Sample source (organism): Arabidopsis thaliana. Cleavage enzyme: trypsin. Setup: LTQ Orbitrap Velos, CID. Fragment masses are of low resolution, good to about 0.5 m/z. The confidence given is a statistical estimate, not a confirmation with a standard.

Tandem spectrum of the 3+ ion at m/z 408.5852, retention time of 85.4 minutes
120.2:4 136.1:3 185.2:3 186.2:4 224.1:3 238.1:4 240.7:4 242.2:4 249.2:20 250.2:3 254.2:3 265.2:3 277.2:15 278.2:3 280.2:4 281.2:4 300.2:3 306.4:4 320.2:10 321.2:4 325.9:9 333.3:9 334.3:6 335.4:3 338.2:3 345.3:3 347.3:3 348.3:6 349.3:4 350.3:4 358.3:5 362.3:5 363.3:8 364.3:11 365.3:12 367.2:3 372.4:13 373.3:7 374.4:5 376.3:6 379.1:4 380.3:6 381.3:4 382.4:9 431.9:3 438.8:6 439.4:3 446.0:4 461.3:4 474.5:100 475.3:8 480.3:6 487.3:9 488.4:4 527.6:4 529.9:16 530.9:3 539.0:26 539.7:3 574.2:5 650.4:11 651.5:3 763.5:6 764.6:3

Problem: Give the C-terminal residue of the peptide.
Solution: Residue: lysine (K).

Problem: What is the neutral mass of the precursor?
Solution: 1222.734 Da, which is the difference m/z − 1.00728 multiplied by 3.

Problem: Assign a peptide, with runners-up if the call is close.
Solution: FEAIIYVLKK 99%

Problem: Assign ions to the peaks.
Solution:
474.5  y_8 2+
539.0  y_9 2+
249.2  a_2
529.9  y_9-H2O 2+
277.2  b_2
650.4  y_5
320.2  a_3
325.9  y_5 2+
487.3  y_4
382.4  y_6 2+
763.5  y_6
348.3  b_3
574.2  b_5
461.3  b_4
651.5  y_5 isotope
764.6  y_6 isotope
136.1  imm. Y

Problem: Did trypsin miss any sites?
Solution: 1 found, after K9.

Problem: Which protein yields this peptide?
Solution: Elongation factor Tu, chloroplastic (TUFA, P17745), residues 382 to 391; the same sequence is also encoded elsewhere (other genes: 1).

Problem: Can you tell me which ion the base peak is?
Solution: The ion y_8 2+ gives the peak at m/z 474.5; it corresponds to the last 8 residues (AIIYVLKK), charge 2+.

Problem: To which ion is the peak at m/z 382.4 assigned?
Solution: What appears at m/z 382.4 is y_6 2+, namely the last 6 residues (IYVLKK), charge 2+.